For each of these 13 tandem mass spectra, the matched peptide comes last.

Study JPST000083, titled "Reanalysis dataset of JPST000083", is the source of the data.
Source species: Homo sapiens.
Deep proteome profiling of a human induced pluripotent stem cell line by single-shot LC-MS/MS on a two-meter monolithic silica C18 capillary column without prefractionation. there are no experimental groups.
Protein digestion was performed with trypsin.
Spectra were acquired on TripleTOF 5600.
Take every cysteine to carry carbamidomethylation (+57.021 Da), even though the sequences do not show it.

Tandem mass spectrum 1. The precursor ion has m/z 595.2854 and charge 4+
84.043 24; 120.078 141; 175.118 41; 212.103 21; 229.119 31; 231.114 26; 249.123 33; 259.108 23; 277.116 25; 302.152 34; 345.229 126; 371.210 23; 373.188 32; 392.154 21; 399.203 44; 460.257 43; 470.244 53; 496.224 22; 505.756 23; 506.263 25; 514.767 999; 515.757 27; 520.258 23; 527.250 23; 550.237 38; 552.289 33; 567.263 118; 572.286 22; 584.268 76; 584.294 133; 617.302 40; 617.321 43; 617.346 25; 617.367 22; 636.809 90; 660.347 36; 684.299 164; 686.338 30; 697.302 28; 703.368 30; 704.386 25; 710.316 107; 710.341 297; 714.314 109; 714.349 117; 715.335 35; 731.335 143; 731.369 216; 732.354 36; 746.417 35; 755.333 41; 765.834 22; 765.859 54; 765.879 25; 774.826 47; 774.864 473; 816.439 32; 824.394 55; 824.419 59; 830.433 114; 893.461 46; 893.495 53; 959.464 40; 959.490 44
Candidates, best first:
#1 NPPGFAFVEFEDPRDAEDAVR [0.90]
Mods: none
Precursor error: +6.3 ppm
Share of listed intensity explained: 65%
Protein: Serine/arginine-rich splicing factor 7 (SRSF7, Q16629)
Organism: Homo sapiens
Peaks accounted for:
| m/z | ion |
|---|---|
| 175.118 | y1 |
| 345.229 | y3 |
| 460.257 | y4 |
| 660.347 | y6 |
| 514.767 | y9++ |
| 572.286 | y10++ |
| 636.809 | y11++ |
| 710.316 | y12++ |
| 774.864 | y13++ |
| 824.394 | y14++ |
| 212.103 | b2 |
| 584.294 | b6 |
| 731.369 | b7 |
| 830.433 | b8 |
| 959.464 | b9 |
| 505.756 | y9-H2O++ |
| 765.834 | y13-H2O++ |
| 496.224 | b5-NH3 |
| 567.263 | b6-NH3 |
| 714.314 | b7-NH3 |
| 703.368 | a7 |
| 229.119 | internal-VE |
| 302.152 | internal-PGF |
| 470.244 | internal-PPGFA |
| 520.258 | internal-PGFAF |
| 684.299 | internal-PRDAED |
| 120.078 | imm(F) |

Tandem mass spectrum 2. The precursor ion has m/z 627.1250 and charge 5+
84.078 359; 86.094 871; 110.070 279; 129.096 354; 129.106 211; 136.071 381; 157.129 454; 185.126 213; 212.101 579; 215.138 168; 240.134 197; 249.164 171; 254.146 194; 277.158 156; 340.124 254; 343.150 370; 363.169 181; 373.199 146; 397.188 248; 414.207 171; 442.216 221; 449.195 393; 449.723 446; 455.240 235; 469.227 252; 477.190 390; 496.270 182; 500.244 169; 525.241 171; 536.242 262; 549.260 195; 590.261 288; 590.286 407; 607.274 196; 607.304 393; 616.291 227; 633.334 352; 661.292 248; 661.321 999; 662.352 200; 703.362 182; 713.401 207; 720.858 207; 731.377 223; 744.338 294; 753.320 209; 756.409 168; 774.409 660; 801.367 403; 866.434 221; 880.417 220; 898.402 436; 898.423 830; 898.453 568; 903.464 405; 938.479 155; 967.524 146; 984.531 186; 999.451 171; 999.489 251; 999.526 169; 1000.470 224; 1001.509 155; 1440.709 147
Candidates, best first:
#1 ALSDHHIYLEGTLLKPNMVTPGHACTQK [0.90]
Mods: only the fixed ones
Precursor error: +6.2 ppm
Share of listed intensity explained: 32%
Protein: Fructose-bisphosphate aldolase A (ALDOA, P04075)
Organism: Homo sapiens
Peaks accounted for:
| m/z | ion |
|---|---|
| 536.242 | y4 |
| 607.274 | y5 |
| 744.338 | y6 |
| 801.367 | y7 |
| 898.423 | y8 |
| 999.451 | y9 |
| 500.244 | y9++ |
| 185.126 | b2 |
| 661.292 | b6 |
| 469.227 | b8++ |
| 590.286 | b10++ |
| 590.261 | y5-NH3 |
| 880.417 | y8-H2O |
| 254.146 | b3-H2O |
| 157.129 | a2 |
| 340.124 | internal-SDH |
| 414.207 | internal-HIY |
| 86.094 | imm(L/I) |
| 110.070 | imm(H) |

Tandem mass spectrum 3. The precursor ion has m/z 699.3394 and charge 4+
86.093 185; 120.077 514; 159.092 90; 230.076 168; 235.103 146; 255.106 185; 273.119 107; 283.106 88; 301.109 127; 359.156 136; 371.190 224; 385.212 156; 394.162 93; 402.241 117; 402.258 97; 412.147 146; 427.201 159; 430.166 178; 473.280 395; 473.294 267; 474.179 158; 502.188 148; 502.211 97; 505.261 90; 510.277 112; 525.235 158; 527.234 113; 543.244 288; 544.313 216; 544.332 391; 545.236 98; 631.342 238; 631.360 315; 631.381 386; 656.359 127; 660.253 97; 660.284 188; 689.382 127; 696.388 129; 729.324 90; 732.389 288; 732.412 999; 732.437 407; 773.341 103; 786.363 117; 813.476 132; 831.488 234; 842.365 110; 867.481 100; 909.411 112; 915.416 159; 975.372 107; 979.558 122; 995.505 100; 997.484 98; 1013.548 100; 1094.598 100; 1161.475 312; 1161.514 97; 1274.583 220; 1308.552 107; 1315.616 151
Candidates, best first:
#1 GDGAELIWDKDDPSAMDFVTSAANLR [0.90]
Mods: none
Precursor error: +13.2 ppm
Share of listed intensity explained: 37%
Protein: SUMO-activating enzyme subunit 2 (UBA2, Q9UBT2)
Organism: Homo sapiens
Peaks accounted for:
| m/z | ion |
|---|---|
| 402.241 | y3 |
| 473.280 | y4 |
| 544.313 | y5 |
| 631.360 | y6 |
| 732.389 | y7 |
| 230.076 | b3 |
| 301.109 | b4 |
| 543.244 | b6 |
| 1161.514 | b22++ |
| 385.212 | y3-NH3 |
| 1274.583 | y23-NH3++ |
| 283.106 | b4-H2O |
| 412.147 | b5-H2O |
| 525.235 | b6-H2O |
| 842.365 | b16-H2O++ |
| 273.119 | a4 |
| 359.156 | internal-DKD |
| 371.190 | internal-GAEL |
| 474.179 | internal-DKDD |
| 545.236 | internal-WDKD |
| 120.077 | imm(F) |
| 159.092 | imm(W) |

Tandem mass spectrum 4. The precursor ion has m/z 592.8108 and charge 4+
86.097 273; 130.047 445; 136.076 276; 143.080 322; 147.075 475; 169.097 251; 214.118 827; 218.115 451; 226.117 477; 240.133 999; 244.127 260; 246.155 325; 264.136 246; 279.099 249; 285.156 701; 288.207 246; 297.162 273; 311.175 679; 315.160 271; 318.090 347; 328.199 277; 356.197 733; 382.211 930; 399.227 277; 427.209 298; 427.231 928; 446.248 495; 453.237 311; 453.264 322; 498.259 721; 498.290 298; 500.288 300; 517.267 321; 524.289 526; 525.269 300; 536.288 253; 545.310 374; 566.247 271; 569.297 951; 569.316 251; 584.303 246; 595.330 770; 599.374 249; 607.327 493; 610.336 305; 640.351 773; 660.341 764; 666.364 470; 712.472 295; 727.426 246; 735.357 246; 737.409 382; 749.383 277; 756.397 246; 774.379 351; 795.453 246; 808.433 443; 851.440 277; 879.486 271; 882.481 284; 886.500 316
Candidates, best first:
#1 AAAAAAAAAPAAAATAPTTAATTAATAAQ [0.90]
Mods: none
Precursor error: +4.7 ppm
Share of listed intensity explained: 39%
Protein: Signal recognition particle 14 kDa protein (SRP14, P37108)
Organism: Homo sapiens
Peaks accounted for:
| m/z | ion |
|---|---|
| 147.075 | y1 |
| 218.115 | y2 |
| 143.080 | b2 |
| 214.118 | b3 |
| 285.156 | b4 |
| 356.197 | b5 |
| 427.231 | b6 |
| 498.259 | b7 |
| 569.297 | b8 |
| 640.351 | b9 |
| 808.433 | b11 |
| 130.047 | y1-NH3 |
| 328.199 | a5 |
| 240.133 | internal-AAP |
| 382.211 | internal-PAAAA |

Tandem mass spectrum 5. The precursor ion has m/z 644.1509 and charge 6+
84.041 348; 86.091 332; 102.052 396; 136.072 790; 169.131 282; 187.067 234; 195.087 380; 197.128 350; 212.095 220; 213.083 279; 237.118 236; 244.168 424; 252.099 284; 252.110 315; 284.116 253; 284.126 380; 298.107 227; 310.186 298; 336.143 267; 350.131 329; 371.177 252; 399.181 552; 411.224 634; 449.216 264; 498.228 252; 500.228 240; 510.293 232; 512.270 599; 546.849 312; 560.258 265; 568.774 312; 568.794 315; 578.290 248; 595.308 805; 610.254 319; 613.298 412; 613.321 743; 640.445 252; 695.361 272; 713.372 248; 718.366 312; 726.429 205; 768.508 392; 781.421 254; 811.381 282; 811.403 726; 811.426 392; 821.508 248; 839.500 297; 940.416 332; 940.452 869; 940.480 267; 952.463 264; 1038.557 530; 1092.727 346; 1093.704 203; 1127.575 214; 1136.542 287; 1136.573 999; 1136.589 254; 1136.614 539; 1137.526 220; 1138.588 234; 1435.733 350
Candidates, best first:
#1 GHGFITPADGGPDIFLHISDVEGEYVPVEGDEVTYK [0.90]
Mods: none
Precursor error: +9.1 ppm
Share of listed intensity explained: 27%
Protein: Calcium-regulated heat-stable protein 1 (CARHSP1, Q9Y2V2)
Organism: Homo sapiens
Peaks accounted for:
| m/z | ion |
|---|---|
| 411.224 | y3 |
| 510.293 | y4 |
| 811.381 | y7 |
| 940.416 | y8 |
| 1136.542 | y10 |
| 568.774 | y10++ |
| 195.087 | b2 |
| 252.110 | b3 |
| 399.181 | b4 |
| 512.270 | b5 |
| 613.298 | b6 |
| 578.290 | b17+++ |
| 560.258 | y10-NH3++ |
| 595.308 | b6-H2O |
| 284.126 | internal-PAD |
| 350.131 | internal-GEY |

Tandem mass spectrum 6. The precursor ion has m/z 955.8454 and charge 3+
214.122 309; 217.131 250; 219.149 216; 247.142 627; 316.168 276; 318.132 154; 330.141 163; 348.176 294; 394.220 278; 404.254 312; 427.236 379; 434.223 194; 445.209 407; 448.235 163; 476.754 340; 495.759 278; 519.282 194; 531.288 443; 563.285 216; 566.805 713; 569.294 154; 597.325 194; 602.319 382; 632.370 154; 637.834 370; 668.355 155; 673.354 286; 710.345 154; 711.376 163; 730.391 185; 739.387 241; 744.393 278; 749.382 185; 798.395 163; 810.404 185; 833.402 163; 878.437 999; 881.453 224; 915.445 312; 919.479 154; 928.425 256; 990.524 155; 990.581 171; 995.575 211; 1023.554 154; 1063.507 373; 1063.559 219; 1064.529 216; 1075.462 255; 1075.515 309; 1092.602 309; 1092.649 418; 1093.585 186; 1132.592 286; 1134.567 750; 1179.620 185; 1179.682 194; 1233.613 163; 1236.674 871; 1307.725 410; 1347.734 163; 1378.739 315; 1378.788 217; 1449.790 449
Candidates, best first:
#1 VFFPQSAAAAAAAAAAAAAGSPYSLLDLGSK [0.90]
Mods: none
Precursor error: +15.2 ppm
Share of listed intensity explained: 24%
Protein: Transcription factor SOX-21 (SOX21, Q9Y651)
Organism: Homo sapiens
Peaks accounted for:
| m/z | ion |
|---|---|
| 404.254 | y4 |
| 519.282 | y5 |
| 632.370 | y6 |
| 1092.602 | y10 |
| 1179.620 | y11 |
| 1236.674 | y12 |
| 1378.739 | y14 |
| 1449.790 | y15 |
| 247.142 | b2 |
| 394.220 | b3 |
| 919.479 | b9 |
| 990.524 | b10 |
| 1132.592 | b12 |
| 219.149 | a2 |

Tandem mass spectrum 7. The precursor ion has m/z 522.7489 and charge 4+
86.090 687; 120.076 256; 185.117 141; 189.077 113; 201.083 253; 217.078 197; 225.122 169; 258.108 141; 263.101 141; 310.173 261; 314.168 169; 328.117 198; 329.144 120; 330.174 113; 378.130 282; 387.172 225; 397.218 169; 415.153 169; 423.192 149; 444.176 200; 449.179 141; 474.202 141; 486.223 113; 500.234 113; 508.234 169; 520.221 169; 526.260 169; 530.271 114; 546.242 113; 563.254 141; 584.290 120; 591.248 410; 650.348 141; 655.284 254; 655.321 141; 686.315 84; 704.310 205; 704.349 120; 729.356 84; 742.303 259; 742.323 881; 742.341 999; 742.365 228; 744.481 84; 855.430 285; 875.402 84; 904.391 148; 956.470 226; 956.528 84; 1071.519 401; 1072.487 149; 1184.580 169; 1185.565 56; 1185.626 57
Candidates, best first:
#1 AAFDDAIAELDTLSEESYK [0.90]
Mods: none
Precursor error: +3.9 ppm
Share of listed intensity explained: 29%
Protein: 14-3-3 protein epsilon (YWHAE, P62258)
Organism: Homo sapiens
Peaks accounted for:
| m/z | ion |
|---|---|
| 310.173 | y2 |
| 526.260 | y4 |
| 655.284 | y5 |
| 742.323 | y6 |
| 956.470 | y8 |
| 1184.580 | y10 |
| 591.248 | b6 |
| 904.391 | b9 |
| 508.234 | y4-H2O |
| 387.172 | b4-H2O |
| 686.315 | b7-H2O |
| 378.130 | internal-FDD |

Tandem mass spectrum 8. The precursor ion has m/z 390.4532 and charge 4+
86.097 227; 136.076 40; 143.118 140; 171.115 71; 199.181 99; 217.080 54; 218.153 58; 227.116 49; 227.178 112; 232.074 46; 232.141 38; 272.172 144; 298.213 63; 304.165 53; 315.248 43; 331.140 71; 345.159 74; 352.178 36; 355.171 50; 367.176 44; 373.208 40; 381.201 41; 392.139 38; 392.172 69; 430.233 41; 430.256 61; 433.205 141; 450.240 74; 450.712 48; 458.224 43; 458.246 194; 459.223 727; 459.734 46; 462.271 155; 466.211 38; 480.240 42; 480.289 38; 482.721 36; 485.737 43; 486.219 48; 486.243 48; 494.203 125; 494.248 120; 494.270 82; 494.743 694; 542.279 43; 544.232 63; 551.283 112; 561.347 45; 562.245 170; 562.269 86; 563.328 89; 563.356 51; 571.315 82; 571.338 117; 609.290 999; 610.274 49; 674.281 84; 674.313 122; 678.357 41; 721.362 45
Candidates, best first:
#1 LLACIASRPGQCGR [0.99]
Mods: only the fixed ones
Precursor error: -2.0 ppm
Share of listed intensity explained: 43%
Protein: Small ribosomal subunit protein eS8 (RPS8, P62241)
Organism: Homo sapiens
Peaks accounted for:
| m/z | ion |
|---|---|
| 232.141 | y2 |
| 392.172 | y3 |
| 674.313 | y6 |
| 459.223 | y8++ |
| 494.743 | y9++ |
| 551.283 | y10++ |
| 227.178 | b2 |
| 298.213 | b3 |
| 458.246 | b4 |
| 571.338 | b5 |
| 450.712 | y8-NH3++ |
| 485.737 | y9-H2O++ |
| 542.279 | y10-H2O++ |
| 199.181 | a2 |
| 232.074 | internal-AC |
| 345.159 | internal-LAC |
| 86.097 | imm(L/I) |
| 486.243 | y9-H2O++ iso1 |

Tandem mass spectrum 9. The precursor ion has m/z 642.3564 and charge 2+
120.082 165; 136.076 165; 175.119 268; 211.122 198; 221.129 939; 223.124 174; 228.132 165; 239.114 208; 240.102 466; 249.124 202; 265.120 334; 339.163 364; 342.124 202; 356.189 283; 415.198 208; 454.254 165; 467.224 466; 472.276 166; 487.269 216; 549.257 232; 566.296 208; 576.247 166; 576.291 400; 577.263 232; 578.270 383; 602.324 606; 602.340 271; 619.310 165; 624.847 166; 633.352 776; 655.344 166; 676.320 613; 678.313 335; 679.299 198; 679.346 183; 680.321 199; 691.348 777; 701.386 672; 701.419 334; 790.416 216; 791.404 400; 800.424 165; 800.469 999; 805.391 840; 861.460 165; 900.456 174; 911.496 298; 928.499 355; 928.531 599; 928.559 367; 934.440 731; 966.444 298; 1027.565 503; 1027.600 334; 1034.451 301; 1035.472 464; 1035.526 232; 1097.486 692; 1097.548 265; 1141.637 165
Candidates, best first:
#1 QQVQVVGLQER [0.99]
Mods: none
Precursor error: -0.9 ppm
Share of listed intensity explained: 32%
Protein: Kinesin-like protein KIF2A (KIF2A, O00139)
Organism: Homo sapiens
Peaks accounted for:
| m/z | ion |
|---|---|
| 175.119 | y1 |
| 602.324 | y5 |
| 701.386 | y6 |
| 800.469 | y7 |
| 928.531 | y8 |
| 1027.600 | y9 |
| 356.189 | b3 |
| 415.198 | y3-NH3 |
| 911.496 | y8-NH3 |
| 239.114 | b2-H2O |
| 240.102 | b2-NH3 |
| 339.163 | b3-NH3 |
| 467.224 | b4-NH3 |
| 566.296 | b5-NH3 |
| 633.352 | precursor-H2O++ |

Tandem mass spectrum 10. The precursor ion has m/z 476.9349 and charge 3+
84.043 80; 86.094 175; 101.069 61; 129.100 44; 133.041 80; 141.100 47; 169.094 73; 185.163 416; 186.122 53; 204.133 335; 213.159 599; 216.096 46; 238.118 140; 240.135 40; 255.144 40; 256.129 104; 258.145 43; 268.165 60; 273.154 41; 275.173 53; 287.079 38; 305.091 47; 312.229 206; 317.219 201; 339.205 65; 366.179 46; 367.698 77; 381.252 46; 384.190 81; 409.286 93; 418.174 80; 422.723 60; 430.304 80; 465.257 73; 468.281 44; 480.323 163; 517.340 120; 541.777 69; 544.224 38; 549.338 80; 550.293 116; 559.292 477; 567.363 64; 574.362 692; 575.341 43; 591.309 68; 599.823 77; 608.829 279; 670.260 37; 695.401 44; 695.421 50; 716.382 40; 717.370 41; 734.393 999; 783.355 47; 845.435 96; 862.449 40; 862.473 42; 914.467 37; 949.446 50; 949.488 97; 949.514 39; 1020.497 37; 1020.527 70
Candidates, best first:
#1 LVVPASQCGSLIGK [0.99]
Mods: only the fixed ones
Precursor error: +1.6 ppm
Share of listed intensity explained: 77%
Peaks accounted for:
| m/z | ion |
|---|---|
| 204.133 | y2 |
| 317.219 | y3 |
| 430.304 | y4 |
| 517.340 | y5 |
| 574.362 | y6 |
| 734.393 | y7 |
| 367.698 | y7++ |
| 862.449 | y8 |
| 949.488 | y9 |
| 1020.527 | y10 |
| 559.292 | y11++ |
| 608.829 | y12++ |
| 213.159 | b2 |
| 312.229 | b3 |
| 409.286 | b4 |
| 480.323 | b5 |
| 567.363 | b6 |
| 695.401 | b7 |
| 716.382 | y7-H2O |
| 717.370 | y7-NH3 |
| 845.435 | y8-NH3 |
| 422.723 | y8-H2O++ |
| 550.293 | y11-H2O++ |
| 599.823 | y12-H2O++ |
| 549.338 | b6-H2O |
| 185.163 | a2 |
| 240.135 | internal-GSL-H2O |
| 256.129 | internal-PAS |
| 258.145 | internal-GSL |
| 384.190 | internal-PASQ |
| 544.224 | internal-PASQC |
| 86.094 | imm(L/I) |

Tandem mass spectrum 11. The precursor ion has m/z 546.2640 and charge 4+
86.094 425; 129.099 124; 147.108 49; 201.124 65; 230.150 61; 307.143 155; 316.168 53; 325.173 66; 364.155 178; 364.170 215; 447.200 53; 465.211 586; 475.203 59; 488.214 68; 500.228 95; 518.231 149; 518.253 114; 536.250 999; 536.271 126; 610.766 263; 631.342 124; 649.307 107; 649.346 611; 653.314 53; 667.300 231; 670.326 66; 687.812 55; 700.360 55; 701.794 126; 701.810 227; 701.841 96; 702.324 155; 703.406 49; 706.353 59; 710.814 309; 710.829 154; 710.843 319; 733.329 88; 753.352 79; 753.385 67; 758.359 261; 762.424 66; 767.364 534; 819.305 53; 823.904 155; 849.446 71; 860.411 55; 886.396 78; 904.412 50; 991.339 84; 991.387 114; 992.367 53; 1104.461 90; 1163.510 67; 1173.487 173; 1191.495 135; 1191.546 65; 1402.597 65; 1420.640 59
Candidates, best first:
#1 TKGDDTDTRDDISILATGCK [0.90]
Mods: only the fixed ones
Precursor error: +2.3 ppm
Share of listed intensity explained: 63%
Protein: TP53-binding protein 1 (TP53BP1, Q12888)
Organism: Homo sapiens
Peaks accounted for:
| m/z | ion |
|---|---|
| 307.143 | y2 |
| 364.170 | y3 |
| 465.211 | y4 |
| 536.250 | y5 |
| 649.346 | y6 |
| 325.173 | y6++ |
| 762.424 | y7 |
| 849.446 | y8 |
| 230.150 | b2 |
| 610.766 | b11++ |
| 667.300 | b12++ |
| 1420.640 | b13 |
| 710.814 | b13++ |
| 767.364 | b14++ |
| 823.904 | b15++ |
| 447.200 | y4-H2O |
| 518.231 | y5-H2O |
| 316.168 | y6-H2O++ |
| 1402.597 | b13-H2O |
| 701.810 | b13-H2O++ |
| 758.359 | b14-H2O++ |
| 201.124 | internal-IS |
| 488.214 | internal-DTRD |
| 86.094 | imm(L/I) |

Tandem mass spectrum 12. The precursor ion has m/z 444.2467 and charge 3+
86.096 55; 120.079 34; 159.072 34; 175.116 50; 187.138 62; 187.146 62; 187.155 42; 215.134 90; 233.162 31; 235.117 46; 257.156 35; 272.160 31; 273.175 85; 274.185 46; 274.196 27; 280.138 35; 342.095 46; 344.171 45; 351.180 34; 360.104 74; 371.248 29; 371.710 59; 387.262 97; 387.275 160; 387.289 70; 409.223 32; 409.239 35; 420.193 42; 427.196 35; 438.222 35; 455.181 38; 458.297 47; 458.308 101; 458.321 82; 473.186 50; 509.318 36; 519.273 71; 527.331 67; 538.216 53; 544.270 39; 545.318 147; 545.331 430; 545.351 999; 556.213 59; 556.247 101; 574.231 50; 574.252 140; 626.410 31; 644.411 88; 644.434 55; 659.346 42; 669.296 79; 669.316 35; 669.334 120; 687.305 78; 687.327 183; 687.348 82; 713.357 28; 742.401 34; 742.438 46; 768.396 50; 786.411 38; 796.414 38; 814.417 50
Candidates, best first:
#1 TIEDDLVSALVR [0.99]
Mods: none
Precursor error: +3.2 ppm
Share of listed intensity explained: 32%
Protein: Pseudouridylate synthase 1 homolog (PUS1, Q9Y606)
Organism: Homo sapiens
Peaks accounted for:
| m/z | ion |
|---|---|
| 175.116 | y1 |
| 274.185 | y2 |
| 387.275 | y3 |
| 458.308 | y4 |
| 545.331 | y5 |
| 273.175 | y5++ |
| 644.411 | y6 |
| 574.231 | b5 |
| 687.327 | b6 |
| 527.331 | y5-H2O |
| 626.410 | y6-H2O |
| 669.316 | b6-H2O |
| 187.146 | a2 |
| 272.160 | internal-SAL |
| 342.095 | internal-EDD-H2O |
| 360.104 | internal-EDD |
| 473.186 | internal-IEDD |
| 86.096 | imm(L/I) |

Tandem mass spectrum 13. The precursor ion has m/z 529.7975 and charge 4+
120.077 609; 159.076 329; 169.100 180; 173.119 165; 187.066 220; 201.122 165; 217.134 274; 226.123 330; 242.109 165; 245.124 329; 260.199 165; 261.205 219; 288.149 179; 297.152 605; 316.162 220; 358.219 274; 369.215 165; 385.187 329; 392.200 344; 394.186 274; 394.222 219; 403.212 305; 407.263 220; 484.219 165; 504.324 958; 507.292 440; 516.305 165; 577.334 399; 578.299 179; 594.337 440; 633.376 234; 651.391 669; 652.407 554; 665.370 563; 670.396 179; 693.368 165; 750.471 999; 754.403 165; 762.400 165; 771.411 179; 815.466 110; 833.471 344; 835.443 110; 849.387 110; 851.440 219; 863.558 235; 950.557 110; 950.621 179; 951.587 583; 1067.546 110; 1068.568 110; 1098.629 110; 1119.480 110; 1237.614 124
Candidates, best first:
#1 GEPGAAPLSAPAFSLVFPFLK [0.90]
Mods: none
Precursor error: +9.6 ppm
Share of listed intensity explained: 33%
Protein: Stalled ribosome sensor GCN1 (GCN1, Q92616)
Organism: Homo sapiens
Peaks accounted for:
| m/z | ion |
|---|---|
| 260.199 | y2 |
| 407.263 | y3 |
| 504.324 | y4 |
| 651.391 | y5 |
| 750.471 | y6 |
| 863.558 | y7 |
| 950.557 | y8 |
| 633.376 | y11++ |
| 693.368 | b8 |
| 851.440 | b10 |
| 762.400 | b9-H2O |
| 159.076 | a2 |
| 665.370 | a8 |